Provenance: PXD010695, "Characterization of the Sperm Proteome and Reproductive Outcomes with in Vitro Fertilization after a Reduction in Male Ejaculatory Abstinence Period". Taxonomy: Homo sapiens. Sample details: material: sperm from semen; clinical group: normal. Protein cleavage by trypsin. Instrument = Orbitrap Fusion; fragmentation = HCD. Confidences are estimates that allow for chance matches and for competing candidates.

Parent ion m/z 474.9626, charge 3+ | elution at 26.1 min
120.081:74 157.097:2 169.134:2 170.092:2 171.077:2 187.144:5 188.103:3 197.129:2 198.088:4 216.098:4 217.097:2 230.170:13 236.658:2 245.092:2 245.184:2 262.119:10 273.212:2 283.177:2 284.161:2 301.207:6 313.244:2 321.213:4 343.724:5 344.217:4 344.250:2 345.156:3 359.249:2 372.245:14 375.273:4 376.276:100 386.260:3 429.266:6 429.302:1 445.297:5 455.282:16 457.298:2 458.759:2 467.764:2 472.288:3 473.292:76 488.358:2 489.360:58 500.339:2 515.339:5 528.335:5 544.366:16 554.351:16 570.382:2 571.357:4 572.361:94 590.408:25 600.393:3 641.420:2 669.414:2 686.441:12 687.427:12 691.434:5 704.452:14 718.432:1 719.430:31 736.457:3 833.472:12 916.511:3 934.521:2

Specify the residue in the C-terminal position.
Lysine (K).

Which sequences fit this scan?
[TMT6plex]-AATVFNTLK[TMT6plex] [99%]

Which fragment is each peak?
  120.081 imm(F)
  188.103 int NT-CO
  198.088 int NT-H2O
  216.098 int NT
  230.170 tag ion
  245.184 y2^2
  262.119 int FN
  273.212 a1
  301.207 b1
  343.724 y4-H2O^2
  344.217 y4-NH3^2
  344.250 a2
  359.249 y1-NH3
  372.245 b2
  376.276 y1
  445.297 a3
  455.282 b3-H2O
  473.292 b3
  489.360 y2
  544.366 a4
  554.351 b4-H2O
  572.361 b4
  590.408 y3
  686.441 y4-H2O
  687.427 y4-NH3
  691.434 a5
  704.452 y4
  719.430 b5
  833.472 b6
  916.511 b7-H2O
  934.521 b7

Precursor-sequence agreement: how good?
That is an error of +0.8 ppm, since the calculated m/z is 474.9622.

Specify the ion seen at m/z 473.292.
The peak at m/z 473.292 comes from b3, that is, the first 3 residues (AAT), charge 1+.

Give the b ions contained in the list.
b1, b2, b3, b4, b5, b6 and b7.